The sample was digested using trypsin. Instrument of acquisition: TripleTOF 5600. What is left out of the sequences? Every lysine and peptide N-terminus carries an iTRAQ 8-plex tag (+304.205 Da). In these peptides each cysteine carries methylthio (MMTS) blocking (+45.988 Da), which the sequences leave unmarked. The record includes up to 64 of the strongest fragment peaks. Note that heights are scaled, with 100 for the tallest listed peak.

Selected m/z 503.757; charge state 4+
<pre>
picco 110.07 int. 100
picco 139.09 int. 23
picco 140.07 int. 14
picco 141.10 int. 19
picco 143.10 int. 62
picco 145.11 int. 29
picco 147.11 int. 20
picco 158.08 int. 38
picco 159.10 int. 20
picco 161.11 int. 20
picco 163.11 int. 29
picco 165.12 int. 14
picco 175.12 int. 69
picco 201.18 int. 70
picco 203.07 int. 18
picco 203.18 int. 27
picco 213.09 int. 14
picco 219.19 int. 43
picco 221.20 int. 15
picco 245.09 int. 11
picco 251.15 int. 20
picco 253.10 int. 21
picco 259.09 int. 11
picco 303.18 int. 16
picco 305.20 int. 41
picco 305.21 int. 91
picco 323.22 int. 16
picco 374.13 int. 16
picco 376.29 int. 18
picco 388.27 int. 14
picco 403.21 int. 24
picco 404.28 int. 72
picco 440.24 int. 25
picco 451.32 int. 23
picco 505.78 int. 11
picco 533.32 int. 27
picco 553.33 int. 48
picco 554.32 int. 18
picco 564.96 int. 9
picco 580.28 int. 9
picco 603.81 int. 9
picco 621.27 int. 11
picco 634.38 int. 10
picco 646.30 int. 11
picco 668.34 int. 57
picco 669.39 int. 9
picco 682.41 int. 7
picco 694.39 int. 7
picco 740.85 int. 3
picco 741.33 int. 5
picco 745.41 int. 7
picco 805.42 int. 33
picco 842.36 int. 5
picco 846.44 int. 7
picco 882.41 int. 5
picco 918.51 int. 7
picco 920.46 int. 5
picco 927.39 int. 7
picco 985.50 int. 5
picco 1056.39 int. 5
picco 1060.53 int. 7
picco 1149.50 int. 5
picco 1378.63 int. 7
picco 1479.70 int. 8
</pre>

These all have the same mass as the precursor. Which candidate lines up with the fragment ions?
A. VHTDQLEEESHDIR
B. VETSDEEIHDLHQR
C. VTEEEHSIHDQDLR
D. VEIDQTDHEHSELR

Select B (VETSDEEIHDLHQR). Matched b and y ions per candidate: 2 for A, 13 for B, 4 for C and 4 for D.

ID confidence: 0.99
What each peak is: {"imm H": 110.07, "y1": 175.12, "y2": 303.18, "tag ion": 305.21, "a1": 376.29, "y6²⁺": 403.21, "b1": 404.28, "y3": 440.24, "b2": 533.32, "y4": 553.33, "y9-NH3²⁺": 580.28, "b3": 634.38, "y10²⁺": 646.30, "y5": 668.34, "y6": 805.42, "y11": 1378.63, "y12": 1479.70}